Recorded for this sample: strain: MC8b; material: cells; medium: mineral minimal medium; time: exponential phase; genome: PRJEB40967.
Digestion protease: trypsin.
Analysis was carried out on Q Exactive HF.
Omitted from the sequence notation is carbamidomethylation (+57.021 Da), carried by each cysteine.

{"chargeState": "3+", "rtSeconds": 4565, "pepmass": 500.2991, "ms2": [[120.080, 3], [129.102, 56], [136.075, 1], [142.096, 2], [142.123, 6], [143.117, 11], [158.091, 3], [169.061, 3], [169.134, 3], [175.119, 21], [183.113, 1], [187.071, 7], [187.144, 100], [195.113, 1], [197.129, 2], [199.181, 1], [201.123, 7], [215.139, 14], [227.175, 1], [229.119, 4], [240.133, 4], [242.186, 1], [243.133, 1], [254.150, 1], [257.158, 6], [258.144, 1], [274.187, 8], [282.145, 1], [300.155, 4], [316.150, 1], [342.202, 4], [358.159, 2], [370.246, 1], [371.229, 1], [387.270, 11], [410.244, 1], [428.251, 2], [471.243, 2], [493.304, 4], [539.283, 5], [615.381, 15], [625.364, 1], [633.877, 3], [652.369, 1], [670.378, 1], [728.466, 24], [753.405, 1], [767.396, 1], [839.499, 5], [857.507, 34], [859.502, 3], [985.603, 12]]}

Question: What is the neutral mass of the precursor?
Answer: That works out to 1497.875 Da: (m/z − 1.00728) × 3.

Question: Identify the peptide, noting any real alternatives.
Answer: TLEGLKEIDLLVR
ID confidence: near certain, 99%

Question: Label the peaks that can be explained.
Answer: 158.091 y1-NH3 | 169.061 EG-H2O internal | 175.119 y1 | 187.071 EG internal | 187.144 a2 | 197.129 b2-H2O | 199.181 LL-CO internal | 201.123 ID-CO internal | 215.139 b2 | 227.175 LL internal | 229.119 ID internal | 240.133 KE-H2O internal | 242.186 LK internal | 243.133 LE internal | 257.158 y2-NH3 | 258.144 KE internal | 274.187 y2 | 282.145 LEG-H2O internal | 300.155 LEG internal | 342.202 IDL internal | 358.159 EID internal | 370.246 y3-NH3 | 371.229 LKE internal | 387.270 y3 | 428.251 EGLK internal | 471.243 EIDL internal | 493.304 y8 2+ | 615.381 y5 | 633.877 y11-H2O 2+ | 728.466 y6 | 753.405 b7-H2O | 839.499 y7-H2O | 857.507 y7 | 985.603 y8

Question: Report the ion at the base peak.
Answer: The identity of the m/z 187.144 peak is a2: the first 2 residues (TL), charge 1+, minus CO.

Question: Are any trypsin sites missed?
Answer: It contains 1, located after K6.